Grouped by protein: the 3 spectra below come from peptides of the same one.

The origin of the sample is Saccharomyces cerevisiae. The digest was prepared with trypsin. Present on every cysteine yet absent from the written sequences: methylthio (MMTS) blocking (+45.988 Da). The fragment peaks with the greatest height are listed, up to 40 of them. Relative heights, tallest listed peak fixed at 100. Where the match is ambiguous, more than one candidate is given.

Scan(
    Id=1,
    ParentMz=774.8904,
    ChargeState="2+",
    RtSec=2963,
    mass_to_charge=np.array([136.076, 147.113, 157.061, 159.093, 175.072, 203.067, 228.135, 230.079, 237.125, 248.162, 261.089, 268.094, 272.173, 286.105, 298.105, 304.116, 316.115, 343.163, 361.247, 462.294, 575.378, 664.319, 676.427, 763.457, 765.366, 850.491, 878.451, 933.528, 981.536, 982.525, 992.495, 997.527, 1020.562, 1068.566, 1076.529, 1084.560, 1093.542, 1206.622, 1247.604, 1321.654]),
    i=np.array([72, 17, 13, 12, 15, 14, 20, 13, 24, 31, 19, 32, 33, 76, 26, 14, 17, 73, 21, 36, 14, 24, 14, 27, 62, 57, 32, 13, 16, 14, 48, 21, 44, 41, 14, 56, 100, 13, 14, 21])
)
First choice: LNDITNLTNNFGGR (firm)
Marked peaks: 1093.542: y10+; 343.163: b3+; 765.366: y7+; 992.495: y9+; 878.451: y8+; 664.319: y6+; 1321.654: y12+; 228.135: b2+; 1206.622: y11+

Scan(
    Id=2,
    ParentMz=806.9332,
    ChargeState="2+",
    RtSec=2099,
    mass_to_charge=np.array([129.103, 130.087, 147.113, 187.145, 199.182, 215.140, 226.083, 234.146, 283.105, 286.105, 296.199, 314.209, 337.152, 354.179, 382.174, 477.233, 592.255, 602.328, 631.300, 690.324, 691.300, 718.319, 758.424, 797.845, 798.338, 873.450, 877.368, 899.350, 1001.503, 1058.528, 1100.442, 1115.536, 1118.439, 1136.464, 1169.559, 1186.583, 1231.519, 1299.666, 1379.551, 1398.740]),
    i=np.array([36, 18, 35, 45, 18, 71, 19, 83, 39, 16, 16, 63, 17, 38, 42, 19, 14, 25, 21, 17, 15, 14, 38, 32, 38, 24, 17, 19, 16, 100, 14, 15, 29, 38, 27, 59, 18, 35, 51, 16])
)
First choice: TIVLQGQDGVVEQAR (firm)
Marked peaks: 1058.528: y10+; 215.140: b2+; 314.209: b3+; 1186.583: y11+; 187.145: a2+; 758.424: y7+; 1299.666: y12+; 1169.559: y11-NH3+; 602.328: y5+; 873.450: y8+; 1398.740: y13+; 296.199: b3-H2O+; 1001.503: y9+

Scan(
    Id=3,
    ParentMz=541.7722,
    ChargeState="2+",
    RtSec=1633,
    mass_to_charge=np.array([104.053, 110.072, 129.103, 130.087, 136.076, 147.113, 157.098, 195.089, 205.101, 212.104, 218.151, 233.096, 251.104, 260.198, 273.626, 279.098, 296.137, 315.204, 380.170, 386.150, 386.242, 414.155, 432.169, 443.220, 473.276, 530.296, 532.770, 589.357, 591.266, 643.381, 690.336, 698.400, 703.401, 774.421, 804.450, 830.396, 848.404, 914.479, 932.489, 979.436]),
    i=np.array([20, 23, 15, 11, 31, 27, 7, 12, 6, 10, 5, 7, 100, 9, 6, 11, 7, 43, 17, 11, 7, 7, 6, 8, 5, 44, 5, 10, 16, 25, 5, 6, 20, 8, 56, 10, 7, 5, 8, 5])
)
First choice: DYTNSEIIK (firm)
Marked peaks: 251.104: a2+; 804.450: y7+; 136.076: imm Y; 147.113: y1+; 703.401: y6+; 129.103: y1-H2O+; 279.098: b2+; 130.087: y1-NH3+; 589.357: y5+; 260.198: y2+; 532.770: prec-H2O++

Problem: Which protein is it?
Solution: Acetolactate synthase small subunit, mitochondrial (ILV6, P25605).

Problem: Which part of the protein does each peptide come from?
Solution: TIVLQGQDGVVEQAR (122-136), DYTNSEIIK (150-158), LNDITNLTNNFGGR (222-235).

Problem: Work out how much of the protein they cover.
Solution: That is 38 of 309 residues, so 12%.